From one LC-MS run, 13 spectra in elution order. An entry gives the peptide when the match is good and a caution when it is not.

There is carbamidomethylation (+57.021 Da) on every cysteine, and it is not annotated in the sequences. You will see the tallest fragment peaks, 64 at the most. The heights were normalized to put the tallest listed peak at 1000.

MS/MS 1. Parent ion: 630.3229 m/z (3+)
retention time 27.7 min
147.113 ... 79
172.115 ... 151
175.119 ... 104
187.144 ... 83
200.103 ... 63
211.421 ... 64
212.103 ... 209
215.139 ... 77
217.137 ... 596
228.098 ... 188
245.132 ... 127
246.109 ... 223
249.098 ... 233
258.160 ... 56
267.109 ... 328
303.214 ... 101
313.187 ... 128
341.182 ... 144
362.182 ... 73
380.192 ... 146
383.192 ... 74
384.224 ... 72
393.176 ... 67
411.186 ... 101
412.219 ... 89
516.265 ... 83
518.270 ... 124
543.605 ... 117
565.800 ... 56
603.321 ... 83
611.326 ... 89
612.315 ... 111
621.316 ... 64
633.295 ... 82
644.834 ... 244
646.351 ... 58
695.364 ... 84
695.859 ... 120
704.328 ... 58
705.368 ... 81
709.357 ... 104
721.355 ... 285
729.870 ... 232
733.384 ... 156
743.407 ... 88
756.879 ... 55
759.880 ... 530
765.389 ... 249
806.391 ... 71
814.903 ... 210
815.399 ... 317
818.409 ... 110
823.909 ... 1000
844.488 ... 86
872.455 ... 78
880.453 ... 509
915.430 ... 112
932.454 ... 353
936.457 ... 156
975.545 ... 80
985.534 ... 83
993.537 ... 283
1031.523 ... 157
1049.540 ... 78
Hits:
  RALETATIEAHTNMMAK picked at isotope +1 | 25%
  AAVAASSQNDARKSVEQR picked at isotope +1 | 10%
Labelled peaks (top candidate): y1 at 147.11, b7 at 743.41, b9 at 985.53, b13-H2O 2+ at 695.86

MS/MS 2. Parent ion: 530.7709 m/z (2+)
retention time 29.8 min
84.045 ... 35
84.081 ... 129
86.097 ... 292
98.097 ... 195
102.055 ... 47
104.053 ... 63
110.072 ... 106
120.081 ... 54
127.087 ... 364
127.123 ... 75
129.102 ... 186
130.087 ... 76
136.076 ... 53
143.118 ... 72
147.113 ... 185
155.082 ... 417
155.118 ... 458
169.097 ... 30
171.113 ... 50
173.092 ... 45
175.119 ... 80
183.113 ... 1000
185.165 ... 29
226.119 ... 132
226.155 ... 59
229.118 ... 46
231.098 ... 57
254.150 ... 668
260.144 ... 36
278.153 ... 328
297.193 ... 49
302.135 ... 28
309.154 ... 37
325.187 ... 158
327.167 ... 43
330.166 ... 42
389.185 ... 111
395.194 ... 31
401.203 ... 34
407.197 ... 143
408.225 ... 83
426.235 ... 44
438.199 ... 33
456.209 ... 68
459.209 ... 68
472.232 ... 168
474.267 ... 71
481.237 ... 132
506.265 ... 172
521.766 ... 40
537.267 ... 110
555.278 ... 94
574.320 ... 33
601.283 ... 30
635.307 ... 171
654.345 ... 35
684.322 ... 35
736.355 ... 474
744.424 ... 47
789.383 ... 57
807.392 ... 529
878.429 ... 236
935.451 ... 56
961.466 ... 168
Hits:
  (+26.02)-VGAATEVEMK | 85%
Modifications: an acetaldehyde adduct on the N-terminus; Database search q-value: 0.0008
Labelled peaks: y1 at 147.11, y2 at 278.15, y3 at 407.20, y4 at 506.27, y5 at 635.31, y6 at 736.36, y7 at 807.39, y8 at 878.43, y9 at 935.45, b2 at 183.11, b3 at 254.15, b4 at 325.19, b5 at 426.24, b6 at 555.28, b7 at 654.35, y1-H2O at 129.10, y1-NH3 at 130.09, y2-H2O at 260.14, y3-H2O at 389.19, y5-H2O 2+ at 309.15, y7-H2O at 789.38, y7-H2O 2+ at 395.19, b5-H2O at 408.23, b6-H2O at 537.27, a1 at 98.10, a2 at 155.12, a3 at 226.16, a4 at 297.19, p-H2O 2+ at 521.77, internal-AT-H2O at 155.08, internal-AT at 173.09, internal-EV at 229.12, internal-TE at 231.10, internal-ATE at 302.14, internal-TEV at 330.17, internal-ATEV at 401.20, internal-TEVE at 459.21, imm(E-H2O) at 84.05, imm(K-NH3) at 84.08, imm(E) at 102.06, imm(M) at 104.05

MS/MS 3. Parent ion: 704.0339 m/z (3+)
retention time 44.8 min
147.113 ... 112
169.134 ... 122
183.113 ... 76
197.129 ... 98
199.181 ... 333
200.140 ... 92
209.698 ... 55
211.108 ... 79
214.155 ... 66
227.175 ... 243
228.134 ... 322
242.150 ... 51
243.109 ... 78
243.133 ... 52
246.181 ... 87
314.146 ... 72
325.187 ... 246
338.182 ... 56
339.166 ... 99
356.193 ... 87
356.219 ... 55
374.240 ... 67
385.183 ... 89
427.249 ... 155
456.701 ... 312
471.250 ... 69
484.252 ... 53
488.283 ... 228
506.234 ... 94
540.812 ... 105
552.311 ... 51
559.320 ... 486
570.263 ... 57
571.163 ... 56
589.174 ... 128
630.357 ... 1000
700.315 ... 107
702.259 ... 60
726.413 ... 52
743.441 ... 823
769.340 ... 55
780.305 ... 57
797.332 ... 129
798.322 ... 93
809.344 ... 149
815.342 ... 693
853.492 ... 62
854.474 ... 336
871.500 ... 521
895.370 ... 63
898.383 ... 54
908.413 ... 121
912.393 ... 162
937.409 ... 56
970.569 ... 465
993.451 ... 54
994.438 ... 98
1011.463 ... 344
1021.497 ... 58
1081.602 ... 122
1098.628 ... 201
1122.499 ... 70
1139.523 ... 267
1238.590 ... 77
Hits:
  LLEDNDDPVQVQLAANQVK picked at isotope +1 | 99%
Modifications: none; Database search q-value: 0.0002
Labelled peaks: y1 at 147.11, y2 at 246.18, y3 at 374.24, y4 at 488.28, y5 at 559.32, y6 at 630.36, y7 at 743.44, y8 at 871.50, y9 at 970.57, y10 at 1098.63, b2 at 227.18, b3 at 356.22, b6 at 700.32, b7 at 815.34, b8 at 912.39, b9 at 1011.46, b10 at 1139.52, b11 at 1238.59, y7-NH3 at 726.41, y8-NH3 at 854.47, y10-NH3 at 1081.60, b7-H2O at 797.33, b7-NH3 at 798.32, b8-NH3 at 895.37, b9-H2O at 993.45, b9-NH3 at 994.44, b10-NH3 at 1122.50, a2 at 199.18, internal-PV-CO at 169.13, internal-PV at 197.13, internal-VQ-CO at 200.14, internal-QL-CO at 214.16, internal-VQ at 228.13, internal-QL at 242.15, internal-NQ at 243.11, internal-LE at 243.13, internal-ANQ at 314.15, internal-PVQ at 325.19, internal-QVQ at 356.19, internal-AANQ at 385.18, internal-PVQVQ at 552.31

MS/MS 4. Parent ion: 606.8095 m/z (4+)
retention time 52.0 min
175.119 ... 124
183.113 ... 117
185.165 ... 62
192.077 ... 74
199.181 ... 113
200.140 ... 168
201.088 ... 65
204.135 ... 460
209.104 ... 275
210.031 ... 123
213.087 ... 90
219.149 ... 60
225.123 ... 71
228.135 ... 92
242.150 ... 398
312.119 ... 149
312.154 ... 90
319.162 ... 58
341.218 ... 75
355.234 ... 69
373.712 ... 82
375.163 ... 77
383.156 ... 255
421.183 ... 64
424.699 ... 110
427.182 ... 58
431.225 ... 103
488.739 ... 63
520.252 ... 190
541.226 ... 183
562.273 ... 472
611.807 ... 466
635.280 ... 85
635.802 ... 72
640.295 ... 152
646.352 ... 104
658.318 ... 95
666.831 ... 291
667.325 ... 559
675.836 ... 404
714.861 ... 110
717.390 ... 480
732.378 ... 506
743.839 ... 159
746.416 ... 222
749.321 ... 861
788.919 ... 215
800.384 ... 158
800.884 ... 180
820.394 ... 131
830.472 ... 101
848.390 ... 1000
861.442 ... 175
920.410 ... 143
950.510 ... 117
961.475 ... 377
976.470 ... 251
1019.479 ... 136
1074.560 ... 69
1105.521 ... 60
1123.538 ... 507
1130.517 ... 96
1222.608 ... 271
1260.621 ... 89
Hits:
  AHPDVN(+0.98)NVLLQVFDDGRLTDGK | 85%
  AHPDVNN(+0.98)VLLQVFDDGRLTDGK | 15%
Modifications: deamidation on N6; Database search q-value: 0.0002
Labelled peaks (top candidate): y2 at 204.14, y3 at 319.16, y7 at 746.42, y7 2+ at 373.71, y8 at 861.44, y8 2+ at 431.23, y9 at 976.47, y9 2+ at 488.74, y10 at 1123.54, y10 2+ at 562.27, y11 at 1222.61, y11 2+ at 611.81, y12 2+ at 675.84, y13 2+ at 732.38, y14 2+ at 788.92, b2 at 209.10, b4 at 421.18, b5 at 520.25, b6 at 635.28, b7 at 749.32, b7 2+ at 375.16, b8 at 848.39, b8 2+ at 424.70, b9 at 961.48, b10 at 1074.56, y10-H2O at 1105.52, y12-H2O 2+ at 666.83, y12-NH3 2+ at 667.33, a8 at 820.39, internal-QV-CO at 200.14, internal-PD at 213.09, internal-QV at 228.14, internal-LQ at 242.15, internal-PDV at 312.15, internal-LQV at 341.22, internal-LLQ at 355.23, internal-PDVN(+0.98) at 427.18, internal-PDVN(+0.98)N at 541.23, internal-PDVN(+0.98)NV at 640.30

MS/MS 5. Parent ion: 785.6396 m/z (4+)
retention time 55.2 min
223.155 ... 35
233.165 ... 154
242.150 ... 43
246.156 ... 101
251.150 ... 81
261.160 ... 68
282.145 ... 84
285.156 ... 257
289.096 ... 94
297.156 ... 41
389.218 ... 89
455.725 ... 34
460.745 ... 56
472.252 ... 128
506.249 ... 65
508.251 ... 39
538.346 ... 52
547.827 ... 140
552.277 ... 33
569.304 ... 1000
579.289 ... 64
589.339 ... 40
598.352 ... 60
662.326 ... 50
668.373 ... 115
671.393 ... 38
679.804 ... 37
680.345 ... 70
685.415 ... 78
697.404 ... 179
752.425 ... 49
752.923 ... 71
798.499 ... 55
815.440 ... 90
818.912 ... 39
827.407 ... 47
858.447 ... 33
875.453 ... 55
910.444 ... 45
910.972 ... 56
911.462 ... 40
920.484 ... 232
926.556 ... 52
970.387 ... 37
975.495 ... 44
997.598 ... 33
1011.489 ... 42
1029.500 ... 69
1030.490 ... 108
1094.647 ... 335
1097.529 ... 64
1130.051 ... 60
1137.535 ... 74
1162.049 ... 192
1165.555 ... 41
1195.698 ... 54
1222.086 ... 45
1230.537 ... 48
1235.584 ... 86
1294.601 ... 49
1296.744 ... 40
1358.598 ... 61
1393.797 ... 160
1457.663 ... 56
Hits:
  HLGEAATFTTPLLM(+15.99)HIAEEDEFVPPEAR picked at isotope +2 | 99%
Modifications: oxidation on M14; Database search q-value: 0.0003
Labelled peaks: y2 at 246.16, y4 at 472.25, y5 at 569.30, y5 2+ at 285.16, y6 at 668.37, y7 at 815.44, b2 at 251.15, b5 at 508.25, b6 at 579.29, b8 at 827.41, b10 at 1029.50, b15 2+ at 818.91, b16 2+ at 875.45, b17 2+ at 910.97, b18 2+ at 975.50, b20 2+ at 1097.53, b21 2+ at 1162.05, b22 2+ at 1235.58, y5-NH3 at 552.28, b7-H2O at 662.33, b9-H2O at 910.44, b9-H2O 2+ at 455.73, b10-H2O at 1011.49, b10-H2O 2+ at 506.25, a2 at 223.16

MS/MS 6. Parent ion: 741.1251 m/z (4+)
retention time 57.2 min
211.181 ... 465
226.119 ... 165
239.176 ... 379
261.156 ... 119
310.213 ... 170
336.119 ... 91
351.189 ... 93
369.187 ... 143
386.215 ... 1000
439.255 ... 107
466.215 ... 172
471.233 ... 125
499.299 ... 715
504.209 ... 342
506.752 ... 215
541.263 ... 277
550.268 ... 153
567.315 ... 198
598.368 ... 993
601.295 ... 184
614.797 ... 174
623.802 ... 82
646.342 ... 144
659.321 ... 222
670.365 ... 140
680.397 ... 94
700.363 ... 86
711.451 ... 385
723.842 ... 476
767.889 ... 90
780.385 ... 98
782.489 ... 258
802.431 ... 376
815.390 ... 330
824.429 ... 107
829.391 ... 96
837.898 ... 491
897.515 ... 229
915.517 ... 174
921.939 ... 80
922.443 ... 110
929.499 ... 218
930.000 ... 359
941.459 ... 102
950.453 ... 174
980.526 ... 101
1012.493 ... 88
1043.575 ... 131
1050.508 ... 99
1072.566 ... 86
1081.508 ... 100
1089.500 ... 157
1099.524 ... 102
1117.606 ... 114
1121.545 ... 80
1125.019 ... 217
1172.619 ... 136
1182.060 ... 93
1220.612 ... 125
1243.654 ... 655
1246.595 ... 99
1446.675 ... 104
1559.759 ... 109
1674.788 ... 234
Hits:
  RGHN(+0.98)FTLNASFAEIDPAGYDALVIPGGR picked at isotope +2 | 80%
  RGHNFTLN(+0.98)ASFAEIDPAGYDALVIPGGR picked at isotope +2 | 10%
Labelled peaks (top candidate): y4 at 386.22, y5 at 499.30, y6 at 598.37, y7 at 711.45, y8 at 782.49, y9 at 897.52, y11 at 1117.61, b3 at 351.19, b4 at 466.22, b8 at 941.46, b8 2+ at 471.23, b9 at 1012.49, b9 2+ at 506.75, b10 at 1099.52, b10 2+ at 550.27, b11 at 1246.60, b11 2+ at 623.80, b12 2+ at 659.32, b13 at 1446.68, b13 2+ at 723.84, b14 at 1559.76, b14 2+ at 780.39, b15 at 1674.79, b15 2+ at 837.90, b17 2+ at 921.94, b18 2+ at 950.45, b20 2+ at 1089.50, b21 2+ at 1125.02, y4-NH3 at 369.19, b10-H2O at 1081.51, b10-H2O 2+ at 541.26, b11-H2O 2+ at 614.80, b15-NH3 2+ at 829.39, internal-PAG at 226.12, internal-VIP at 310.21, internal-GYD at 336.12, internal-PAGYD at 504.21, b17 2+ iso1 at 922.44

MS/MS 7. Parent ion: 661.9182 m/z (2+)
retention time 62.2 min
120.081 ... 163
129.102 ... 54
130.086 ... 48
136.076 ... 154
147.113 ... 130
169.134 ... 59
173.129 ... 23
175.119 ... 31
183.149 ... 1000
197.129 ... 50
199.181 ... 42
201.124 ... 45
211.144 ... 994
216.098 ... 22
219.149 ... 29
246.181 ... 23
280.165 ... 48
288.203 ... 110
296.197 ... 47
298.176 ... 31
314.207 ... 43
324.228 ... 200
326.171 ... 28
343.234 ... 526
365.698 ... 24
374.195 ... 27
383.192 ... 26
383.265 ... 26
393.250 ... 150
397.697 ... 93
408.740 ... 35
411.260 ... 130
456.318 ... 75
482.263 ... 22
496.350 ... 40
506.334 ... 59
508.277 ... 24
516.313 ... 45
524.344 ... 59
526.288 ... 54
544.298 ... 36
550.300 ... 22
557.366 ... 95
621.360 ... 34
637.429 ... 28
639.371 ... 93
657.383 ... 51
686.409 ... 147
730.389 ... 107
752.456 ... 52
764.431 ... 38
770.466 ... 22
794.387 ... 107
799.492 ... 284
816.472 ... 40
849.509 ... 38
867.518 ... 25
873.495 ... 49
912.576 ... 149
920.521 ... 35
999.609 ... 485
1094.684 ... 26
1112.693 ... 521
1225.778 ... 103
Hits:
  PLLSLIETLPVK | 99%
Modifications: none; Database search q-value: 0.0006
Labelled peaks: y1 at 147.11, y2 at 246.18, y3 at 343.23, y4 at 456.32, y5 at 557.37, y6 at 686.41, y7 at 799.49, y8 at 912.58, y9 at 999.61, y10 at 1112.69, y11 at 1225.78, b2 at 211.14, b3 at 324.23, b4 at 411.26, b5 at 524.34, b6 at 637.43, b8 at 867.52, y1-H2O at 129.10, y1-NH3 at 130.09, y10-H2O at 1094.68, b4-H2O at 393.25, b5-H2O at 506.33, b8-H2O at 849.51, a2 at 183.15, a4 at 383.27, a5 at 496.35, internal-PV-CO at 169.13, internal-LS-CO at 173.13, internal-PV at 197.13, internal-LS at 201.12, internal-LLS-H2O at 296.20, internal-LLS at 314.21

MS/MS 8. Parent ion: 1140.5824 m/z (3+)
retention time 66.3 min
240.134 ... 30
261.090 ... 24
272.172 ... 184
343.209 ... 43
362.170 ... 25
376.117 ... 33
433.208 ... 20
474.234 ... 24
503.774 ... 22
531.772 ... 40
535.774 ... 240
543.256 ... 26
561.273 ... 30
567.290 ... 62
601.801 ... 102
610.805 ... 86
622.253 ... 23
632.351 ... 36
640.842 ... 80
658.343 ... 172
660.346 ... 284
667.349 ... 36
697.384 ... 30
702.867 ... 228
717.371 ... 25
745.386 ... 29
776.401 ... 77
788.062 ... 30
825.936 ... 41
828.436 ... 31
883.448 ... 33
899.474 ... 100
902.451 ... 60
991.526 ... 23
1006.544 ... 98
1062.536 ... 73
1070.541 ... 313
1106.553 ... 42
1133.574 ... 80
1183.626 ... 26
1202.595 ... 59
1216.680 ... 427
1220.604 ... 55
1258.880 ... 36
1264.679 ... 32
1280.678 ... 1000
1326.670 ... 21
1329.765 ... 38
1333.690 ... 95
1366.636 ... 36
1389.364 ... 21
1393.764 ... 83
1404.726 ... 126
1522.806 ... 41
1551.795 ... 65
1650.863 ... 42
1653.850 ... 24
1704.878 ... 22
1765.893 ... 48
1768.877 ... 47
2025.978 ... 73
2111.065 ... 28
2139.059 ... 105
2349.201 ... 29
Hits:
  REQFVPAAYASLAFVDMEIPLPAGQNM(+15.99)LAPR picked at isotope +1 | 99%
Modifications: oxidation on M27; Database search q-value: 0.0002
Labelled peaks: y2 at 272.17, y3 at 343.21, y6 at 717.37, y8 at 902.45, y10 at 1070.54, y10 2+ at 535.77, y11 at 1183.63, y12 at 1280.68, y12 2+ at 640.84, y13 at 1393.76, y13 2+ at 697.38, y14 at 1522.81, y15 at 1653.85, y16 at 1768.88, b4 at 561.27, b5 at 660.35, b7 at 828.44, b8 at 899.47, b9 at 1062.54, b9 2+ at 531.77, b10 at 1133.57, b10 2+ at 567.29, b11 at 1220.60, b11 2+ at 610.81, b12 at 1333.69, b12 2+ at 667.35, b13 at 1404.73, b13 2+ at 702.87, b14 at 1551.80, b14 2+ at 776.40, b15 at 1650.86, b15 2+ at 825.94, b16 at 1765.89, b16 2+ at 883.45, b18 at 2025.98, b19 at 2139.06, b21 at 2349.20, y10-CH4SO at 1006.54, y10-CH4SO 2+ at 503.77, y12-CH4SO at 1216.68, y13-CH4SO at 1329.77, y16-CH4SO at 1704.88, b11-H2O at 1202.60, b11-H2O 2+ at 601.80, b12-H2O 2+ at 658.34, a5 at 632.35, a19 at 2111.07, internal-PAA at 240.13, internal-ME at 261.09, internal-FVD at 362.17, internal-DME at 376.12, internal-AFVD at 433.21, internal-PAAYA at 474.23

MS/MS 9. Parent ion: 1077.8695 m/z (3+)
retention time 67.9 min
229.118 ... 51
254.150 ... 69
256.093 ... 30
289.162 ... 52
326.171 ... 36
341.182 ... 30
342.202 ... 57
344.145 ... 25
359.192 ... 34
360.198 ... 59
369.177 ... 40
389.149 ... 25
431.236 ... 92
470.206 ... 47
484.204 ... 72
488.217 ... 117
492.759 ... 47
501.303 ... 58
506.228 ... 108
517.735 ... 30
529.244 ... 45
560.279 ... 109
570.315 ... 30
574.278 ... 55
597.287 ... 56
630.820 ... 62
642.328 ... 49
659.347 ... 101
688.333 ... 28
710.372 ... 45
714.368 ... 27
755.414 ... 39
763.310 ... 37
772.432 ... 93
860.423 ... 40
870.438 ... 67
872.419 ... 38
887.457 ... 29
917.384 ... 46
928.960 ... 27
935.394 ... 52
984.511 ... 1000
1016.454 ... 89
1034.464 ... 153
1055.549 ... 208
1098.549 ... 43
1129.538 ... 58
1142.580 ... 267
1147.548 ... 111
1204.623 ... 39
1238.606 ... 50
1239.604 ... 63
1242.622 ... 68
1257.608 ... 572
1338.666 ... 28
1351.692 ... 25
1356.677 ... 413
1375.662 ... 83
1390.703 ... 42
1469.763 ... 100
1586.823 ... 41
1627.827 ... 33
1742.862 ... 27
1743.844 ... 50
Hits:
  ATVSM(+15.99)PCTAVLIDLDGTLVDSAPDIVEAANR picked at isotope +1 | 99%
Modifications: oxidation on M5; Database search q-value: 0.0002
Labelled peaks: y2 at 289.16, y3 at 360.20, y4 at 431.24, y5 at 560.28, y6 at 659.35, y7 at 772.43, y8 at 887.46, y9 at 984.51, y9 2+ at 492.76, y10 at 1055.55, y11 at 1142.58, y12 at 1257.61, y13 at 1356.68, y14 at 1469.76, y16 at 1627.83, y17 at 1742.86, b4 at 359.19, b5 at 506.23, b7 at 763.31, b9 at 935.39, b10 at 1034.46, b11 at 1147.55, b13 at 1375.66, y8-NH3 at 870.44, y12-H2O at 1239.60, y13-H2O at 1338.67, b3-H2O at 254.15, b4-H2O at 341.18, b5-H2O at 488.22, b9-H2O at 917.38, b10-H2O at 1016.45, b11-H2O at 1129.54, b12-H2O at 1242.62, internal-ID at 229.12, internal-PDI at 326.17, internal-LID at 342.20, internal-DLD at 344.15, internal-PCTAV at 529.24, internal-PCTAVL at 642.33

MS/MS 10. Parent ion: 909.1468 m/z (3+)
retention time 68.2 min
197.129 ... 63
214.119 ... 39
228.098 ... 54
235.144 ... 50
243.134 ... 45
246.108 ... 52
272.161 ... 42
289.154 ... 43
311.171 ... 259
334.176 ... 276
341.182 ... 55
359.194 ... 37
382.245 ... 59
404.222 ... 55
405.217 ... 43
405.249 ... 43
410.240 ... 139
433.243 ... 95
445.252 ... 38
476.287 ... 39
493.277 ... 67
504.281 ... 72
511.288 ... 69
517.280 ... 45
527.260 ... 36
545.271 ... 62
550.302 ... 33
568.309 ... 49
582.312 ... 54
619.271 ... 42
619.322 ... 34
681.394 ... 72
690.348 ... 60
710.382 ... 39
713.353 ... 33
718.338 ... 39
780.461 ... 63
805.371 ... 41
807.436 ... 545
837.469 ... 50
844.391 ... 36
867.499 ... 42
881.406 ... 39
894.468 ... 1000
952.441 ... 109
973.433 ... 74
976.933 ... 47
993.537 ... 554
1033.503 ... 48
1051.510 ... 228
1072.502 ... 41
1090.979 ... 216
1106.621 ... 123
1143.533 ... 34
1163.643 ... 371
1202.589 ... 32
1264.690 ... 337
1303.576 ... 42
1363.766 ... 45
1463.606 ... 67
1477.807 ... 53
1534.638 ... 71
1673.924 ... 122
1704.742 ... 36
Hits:
  GLYVADADFVPVNVTGLVSPSYLATR picked at isotope +1 | 99%
Modifications: none; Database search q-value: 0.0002
Labelled peaks: y6 at 710.38, y7 at 807.44, y7 2+ at 404.22, y8 at 894.47, y9 at 993.54, y10 at 1106.62, y11 at 1163.64, y12 at 1264.69, y13 at 1363.77, y14 at 1477.81, y16 at 1673.92, y16 2+ at 837.47, b3 at 334.18, b4 at 433.24, b5 at 504.28, b7 at 690.35, b8 at 805.37, b9 at 952.44, b10 at 1051.51, b10-H2O at 1033.50, a4 at 405.25, a5 at 476.29, internal-VP at 197.13, internal-VN at 214.12, internal-TGL at 272.16, internal-PVN at 311.17, internal-VPVN at 410.24, internal-PVNVT at 511.29, internal-PVNVTG at 568.31

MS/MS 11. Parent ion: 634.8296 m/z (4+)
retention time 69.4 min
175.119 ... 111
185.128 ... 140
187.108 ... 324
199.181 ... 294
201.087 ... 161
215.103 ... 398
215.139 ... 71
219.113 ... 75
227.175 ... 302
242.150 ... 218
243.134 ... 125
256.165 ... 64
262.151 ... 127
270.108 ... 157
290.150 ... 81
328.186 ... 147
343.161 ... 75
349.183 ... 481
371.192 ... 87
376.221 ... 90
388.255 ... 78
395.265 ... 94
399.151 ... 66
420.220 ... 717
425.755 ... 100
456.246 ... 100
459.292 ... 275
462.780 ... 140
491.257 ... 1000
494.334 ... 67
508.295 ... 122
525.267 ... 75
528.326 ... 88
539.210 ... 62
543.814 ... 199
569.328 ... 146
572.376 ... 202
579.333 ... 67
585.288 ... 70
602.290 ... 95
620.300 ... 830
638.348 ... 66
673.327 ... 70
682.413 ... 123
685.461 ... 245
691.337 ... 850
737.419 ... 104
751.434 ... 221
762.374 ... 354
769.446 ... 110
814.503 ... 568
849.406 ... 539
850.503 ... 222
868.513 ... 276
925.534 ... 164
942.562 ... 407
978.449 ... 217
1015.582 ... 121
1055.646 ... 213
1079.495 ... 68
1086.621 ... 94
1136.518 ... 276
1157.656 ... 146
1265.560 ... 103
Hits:
  ILVDQLSVFAALEGTESAAEAASSR picked at isotope +1 | 99%
Modifications: none; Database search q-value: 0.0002
Labelled peaks: y1 at 175.12, y2 at 262.15, y3 at 349.18, y4 at 420.22, y5 at 491.26, y6 at 620.30, y7 at 691.34, y8 at 762.37, y9 at 849.41, y10 at 978.45, y11 at 1079.50, y12 at 1136.52, y13 at 1265.56, b2 at 227.18, b5 at 569.33, b6 at 682.41, b7 at 769.45, b8 at 868.51, b9 at 1015.58, b10 at 1086.62, b11 at 1157.66, y6-H2O at 602.29, y7-H2O at 673.33, b7-H2O at 751.43, b8-H2O at 850.50, a2 at 199.18, internal-AL at 185.13, internal-SV at 187.11, internal-AE at 201.09, internal-VD at 215.10, internal-LE-CO at 215.14, internal-FA at 219.11, internal-QL at 242.15, internal-LE at 243.13, internal-AAL at 256.17, internal-FAA at 290.15, internal-LVD at 328.19, internal-VDQ at 343.16, internal-ALEG at 371.19, internal-LVDQ at 456.25

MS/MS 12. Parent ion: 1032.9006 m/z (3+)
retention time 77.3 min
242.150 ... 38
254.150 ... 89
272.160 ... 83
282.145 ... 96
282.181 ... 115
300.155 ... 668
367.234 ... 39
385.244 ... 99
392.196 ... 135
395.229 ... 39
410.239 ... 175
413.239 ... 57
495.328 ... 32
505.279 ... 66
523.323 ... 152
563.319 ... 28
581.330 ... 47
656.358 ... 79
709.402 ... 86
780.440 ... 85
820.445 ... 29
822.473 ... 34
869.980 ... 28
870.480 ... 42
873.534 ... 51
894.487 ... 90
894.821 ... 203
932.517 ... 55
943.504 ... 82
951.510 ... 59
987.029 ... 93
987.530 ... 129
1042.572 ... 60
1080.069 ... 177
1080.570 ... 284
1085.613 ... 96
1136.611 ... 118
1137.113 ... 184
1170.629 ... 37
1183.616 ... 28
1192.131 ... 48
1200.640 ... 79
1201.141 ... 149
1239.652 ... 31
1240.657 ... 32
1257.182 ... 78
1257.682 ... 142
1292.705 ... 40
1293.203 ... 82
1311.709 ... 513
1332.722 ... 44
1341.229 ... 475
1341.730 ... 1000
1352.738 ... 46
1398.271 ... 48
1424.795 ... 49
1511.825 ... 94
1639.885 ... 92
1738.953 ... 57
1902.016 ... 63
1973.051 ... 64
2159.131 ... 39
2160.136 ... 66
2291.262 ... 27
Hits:
  EGLLPALQLWAYVQSIPEPDRVIIGMGK picked at isotope +3 | 99%
Modifications: none; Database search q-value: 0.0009
Labelled peaks: y4 at 392.20, y5 at 505.28, y8 at 873.53, y10 at 1085.61, y12 at 1311.71, y12 2+ at 656.36, y13 at 1424.80, y14 at 1511.83, y15 at 1639.89, y15 2+ at 820.45, y16 at 1738.95, y16 2+ at 869.98, y17 at 1902.02, y17 2+ at 951.51, y18 at 1973.05, y18 2+ at 987.03, y19 at 2159.13, y19 2+ at 1080.07, y20 2+ at 1136.61, y21 2+ at 1200.64, y22 2+ at 1257.18, y23 2+ at 1292.71, y24 2+ at 1341.23, b3 at 300.16, b4 at 413.24, b6 at 581.33, b8 at 822.47, y21-NH3 2+ at 1192.13, y24-NH3 2+ at 1332.72, b3-H2O at 282.15, b4-H2O at 395.23, b6-H2O at 563.32, a3 at 272.16, a4 at 385.24, internal-LQ at 242.15, internal-LPA at 282.18, internal-PALQ at 410.24, internal-PALQL at 523.32, internal-PALQLW at 709.40, y16 2+ iso1 at 870.48, y18 2+ iso1 at 987.53, y19 2+ iso1 at 1080.57, y20 2+ iso1 at 1137.11, y21 2+ iso1 at 1201.14, y22 2+ iso1 at 1257.68, y23 2+ iso1 at 1293.20, y24 2+ iso1 at 1341.73, y19 iso1 at 2160.14

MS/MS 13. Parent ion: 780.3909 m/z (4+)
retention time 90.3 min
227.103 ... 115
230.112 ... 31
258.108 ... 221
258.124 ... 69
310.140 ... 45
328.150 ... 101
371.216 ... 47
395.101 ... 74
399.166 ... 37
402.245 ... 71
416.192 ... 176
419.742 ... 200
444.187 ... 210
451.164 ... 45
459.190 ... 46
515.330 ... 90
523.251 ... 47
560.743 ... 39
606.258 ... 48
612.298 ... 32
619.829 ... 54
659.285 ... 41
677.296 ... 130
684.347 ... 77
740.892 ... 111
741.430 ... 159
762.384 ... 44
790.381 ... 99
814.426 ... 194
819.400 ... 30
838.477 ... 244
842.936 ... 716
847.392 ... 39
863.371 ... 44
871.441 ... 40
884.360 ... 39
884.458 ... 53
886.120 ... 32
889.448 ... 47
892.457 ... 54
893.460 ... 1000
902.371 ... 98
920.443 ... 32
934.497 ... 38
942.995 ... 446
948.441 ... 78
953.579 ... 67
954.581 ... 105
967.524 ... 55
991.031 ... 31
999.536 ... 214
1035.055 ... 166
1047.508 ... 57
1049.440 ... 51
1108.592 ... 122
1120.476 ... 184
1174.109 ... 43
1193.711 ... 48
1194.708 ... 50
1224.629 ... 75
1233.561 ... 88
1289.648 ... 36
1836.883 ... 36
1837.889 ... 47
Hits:
  N(+0.98)AAWPETMFALVTGFLERDEPPELGVAR picked at isotope +1 | 90%
Modifications: deamidation on N1
Labelled peaks: y4 at 402.25, y5 at 515.33, y7 at 741.43, y7 2+ at 371.22, y8 at 838.48, y8 2+ at 419.74, y9 at 967.52, y11 2+ at 619.83, y12 2+ at 684.35, y13 2+ at 740.89, y14 2+ at 814.43, y15 2+ at 842.94, y16 2+ at 893.46, y17 2+ at 943.00, y18 2+ at 999.54, y19 2+ at 1035.06, y20 2+ at 1108.59, y21 2+ at 1174.11, y22 2+ at 1224.63, b3 at 258.11, b4 at 444.19, b8 at 902.37, b9 at 1049.44, b10 at 1120.48, b11 at 1233.56, y16-H2O 2+ at 884.46, y18-NH3 2+ at 991.03, b8-H2O at 884.36, a3 at 230.11, a4 at 416.19, internal-PE at 227.10, internal-AW at 258.12, internal-PET-H2O at 310.14, internal-PET at 328.15, internal-PETM at 459.19, internal-PETMF at 606.26, internal-PETMFA at 677.30

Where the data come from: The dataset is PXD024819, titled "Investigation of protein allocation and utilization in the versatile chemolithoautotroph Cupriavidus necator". Sample from Cupriavidus necator H16. Sample details: strain: H16 (DSM 428); genome: GCA_000009285.2; material: whole cells; setting: chemostat steady state; medium: minimal medium, ammonium limitation (fructose carbon source); dilution rate: 0.25 per hour. Cleaved with trypsin. Recorded with HCD fragmentation (instrument: Q Exactive HF).